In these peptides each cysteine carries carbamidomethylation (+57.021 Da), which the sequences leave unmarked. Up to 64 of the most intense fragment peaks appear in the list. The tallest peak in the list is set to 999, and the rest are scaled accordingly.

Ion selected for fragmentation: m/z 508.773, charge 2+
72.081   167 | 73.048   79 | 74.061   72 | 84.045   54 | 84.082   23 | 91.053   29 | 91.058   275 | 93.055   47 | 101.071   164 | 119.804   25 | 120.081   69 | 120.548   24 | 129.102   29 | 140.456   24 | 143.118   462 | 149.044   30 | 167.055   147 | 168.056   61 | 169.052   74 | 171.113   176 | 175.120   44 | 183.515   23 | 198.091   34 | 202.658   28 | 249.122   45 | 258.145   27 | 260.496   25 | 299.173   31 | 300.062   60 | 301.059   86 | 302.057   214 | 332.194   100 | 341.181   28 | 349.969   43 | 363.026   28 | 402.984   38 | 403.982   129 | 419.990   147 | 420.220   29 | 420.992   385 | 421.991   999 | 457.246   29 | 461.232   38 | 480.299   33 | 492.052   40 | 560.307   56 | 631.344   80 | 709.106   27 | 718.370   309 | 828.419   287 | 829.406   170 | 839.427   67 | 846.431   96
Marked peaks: 332.194 y3+ | 461.232 y4+ | 560.307 y5+ | 631.344 y6+ | 718.370 y7+ | 846.431 y8+ | 171.113 b2+ | 299.173 b3+ | 457.246 b5+ | 129.102 y1-H2O+ | 258.145 y2-NH3+ | 828.419 y8-H2O+ | 829.406 y8-NH3+ | 143.118 a2+ | 72.081 immonium V | 84.045 immonium E-H2O | 84.082 immonium K-NH3 | 101.071 immonium Q
Likeliest peptide: AVQSAVEGQK
Probability: 99%
Alternative assignments: none found
PTMs: none
Elemental formula: C42H73N13O16
Calculated monoisotopic mass: 1015.5298 Da
Taxon: Pseudomonas aeruginosa
Residues the ladder does not order: A1-V2, G8-K10

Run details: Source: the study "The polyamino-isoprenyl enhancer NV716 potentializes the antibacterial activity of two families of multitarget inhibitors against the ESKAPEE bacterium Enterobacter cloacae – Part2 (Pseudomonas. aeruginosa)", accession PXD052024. Sampled organism(s): Pseudomonas aeruginosa BWHPSA046. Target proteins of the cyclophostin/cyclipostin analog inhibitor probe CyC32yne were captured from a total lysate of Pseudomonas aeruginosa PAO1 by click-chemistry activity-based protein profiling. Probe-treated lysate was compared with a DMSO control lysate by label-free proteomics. The sample: strain: PAO1; material: total cell lysate; extract: streptavidin enrichment of desthiobiotin-clicked proteins. The digest was prepared with trypsin. Mass spectrometer: Q Exactive Plus. Note that fragments of known charge are reported as if singly charged.